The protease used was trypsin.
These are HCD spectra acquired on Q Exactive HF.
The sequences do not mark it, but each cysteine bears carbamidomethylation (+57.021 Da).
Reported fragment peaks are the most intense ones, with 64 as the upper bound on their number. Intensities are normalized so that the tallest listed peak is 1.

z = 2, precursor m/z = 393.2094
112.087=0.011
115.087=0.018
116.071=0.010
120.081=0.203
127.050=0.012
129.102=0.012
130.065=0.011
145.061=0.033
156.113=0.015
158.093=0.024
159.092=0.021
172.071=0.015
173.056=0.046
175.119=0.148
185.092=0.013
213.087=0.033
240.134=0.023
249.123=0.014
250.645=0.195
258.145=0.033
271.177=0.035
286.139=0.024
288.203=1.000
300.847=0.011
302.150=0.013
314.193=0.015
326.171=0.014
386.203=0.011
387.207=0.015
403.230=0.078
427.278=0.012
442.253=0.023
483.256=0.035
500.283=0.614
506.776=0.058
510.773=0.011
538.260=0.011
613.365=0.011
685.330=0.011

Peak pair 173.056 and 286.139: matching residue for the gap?
They sit 113.083 apart, and that matches leucine or isoleucine (L/I) (residue mass 113.084).

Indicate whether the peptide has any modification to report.
No modifications to list.

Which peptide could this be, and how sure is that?
DGIPDLR
Match probability: 99%

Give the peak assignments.
imm. R-NH3 at 112.087 | a2 at 145.061 | y1-NH3 at 158.093 | b2 at 173.056 | y1 at 175.119 | internal-PD-CO at 185.092 | internal-PD at 213.087 | y4++ at 250.645 | a3 at 258.145 | y2-NH3 at 271.177 | b3 at 286.139 | y2 at 288.203 | internal-IPD at 326.171 | y3-NH3 at 386.203 | y3 at 403.230 | y4-NH3 at 483.256 | y4 at 500.283 | y5 at 613.365

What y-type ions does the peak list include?
y1, y2, y3, y4 and y5.

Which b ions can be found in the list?
b2 and b3.

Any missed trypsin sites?
Count: 0.